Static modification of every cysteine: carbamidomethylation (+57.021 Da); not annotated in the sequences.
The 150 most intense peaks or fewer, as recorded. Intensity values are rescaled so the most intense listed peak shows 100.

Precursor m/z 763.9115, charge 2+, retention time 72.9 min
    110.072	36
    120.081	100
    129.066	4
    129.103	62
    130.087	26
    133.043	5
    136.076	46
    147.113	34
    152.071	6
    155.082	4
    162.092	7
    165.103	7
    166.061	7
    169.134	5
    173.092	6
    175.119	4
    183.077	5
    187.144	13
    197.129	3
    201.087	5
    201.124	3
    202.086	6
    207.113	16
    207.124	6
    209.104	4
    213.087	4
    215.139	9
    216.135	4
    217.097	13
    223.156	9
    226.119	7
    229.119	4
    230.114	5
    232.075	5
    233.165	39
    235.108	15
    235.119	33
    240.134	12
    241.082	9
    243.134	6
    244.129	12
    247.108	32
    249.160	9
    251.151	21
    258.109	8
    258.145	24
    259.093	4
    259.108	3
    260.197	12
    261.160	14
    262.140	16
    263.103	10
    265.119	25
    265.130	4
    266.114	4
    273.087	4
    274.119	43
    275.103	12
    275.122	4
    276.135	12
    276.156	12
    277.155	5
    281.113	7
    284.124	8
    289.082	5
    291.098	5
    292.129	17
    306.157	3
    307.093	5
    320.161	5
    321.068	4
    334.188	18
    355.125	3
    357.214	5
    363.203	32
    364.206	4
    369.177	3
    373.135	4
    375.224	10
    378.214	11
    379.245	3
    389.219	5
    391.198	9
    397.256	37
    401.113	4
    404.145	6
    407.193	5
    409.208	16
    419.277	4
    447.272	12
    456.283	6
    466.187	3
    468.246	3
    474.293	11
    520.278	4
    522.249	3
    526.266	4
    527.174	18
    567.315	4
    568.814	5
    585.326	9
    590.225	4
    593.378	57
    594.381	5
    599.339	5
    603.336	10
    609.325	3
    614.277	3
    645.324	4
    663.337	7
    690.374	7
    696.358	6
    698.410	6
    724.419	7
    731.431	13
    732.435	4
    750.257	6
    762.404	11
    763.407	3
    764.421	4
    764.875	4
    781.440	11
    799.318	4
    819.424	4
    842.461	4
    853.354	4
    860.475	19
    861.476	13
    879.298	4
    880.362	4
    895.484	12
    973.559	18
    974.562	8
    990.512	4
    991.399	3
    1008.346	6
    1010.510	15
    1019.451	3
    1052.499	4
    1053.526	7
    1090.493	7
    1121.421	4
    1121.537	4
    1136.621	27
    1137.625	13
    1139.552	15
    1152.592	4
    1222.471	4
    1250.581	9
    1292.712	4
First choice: FSGVYLEKEVVEK (99%)
Molecular formula: C71H111N15O22
Monoisotopic mass: 1525.8028 Da
Bond coverage: 12 of 12
Protein match: Indolethylamine N-methyltransferase (Inmt, P40936)
Protein positions: 212-224
Neutral mass: 1525.808 Da
Labelled peaks:
120.081,F immonium
129.103,y1-H2O
130.087,y1-NH3
136.076,Y immonium
147.113,y1
207.113,a2
217.097,b2-H2O
226.119,int(SGV-H2O)
235.108,b2
244.129,int(SGV)
258.145,y2-H2O
274.119,b3-H2O
275.122,b3-H2O iso1
276.156,y2
292.129,b3
320.161,int(GVY)
357.214,y3-H2O
363.203,a4
364.206,a4 iso1
375.224,y3
391.198,b4
407.193,int(SGVY)
456.283,y4-H2O
474.293,y4
568.814,y9++
585.326,y5-H2O
603.336,y5
690.374,y12++
731.431,y6
732.435,y6 iso1
842.461,y7-H2O
860.475,y7
861.476,y7 iso1
973.559,y8
974.562,y8 iso1
1053.526,b9
1136.621,y9
1137.625,y9 iso1
1152.592,b10
1292.712,y11

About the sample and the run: Sample: Mus musculus. Sample details: strain: C57BL/6J; material: isolated lung alveolar type 2 cells; genotype: wild type (WT/CreERT). Protease: trypsin. Acquisition details: instrument Q Exactive HF, fragmentation HCD.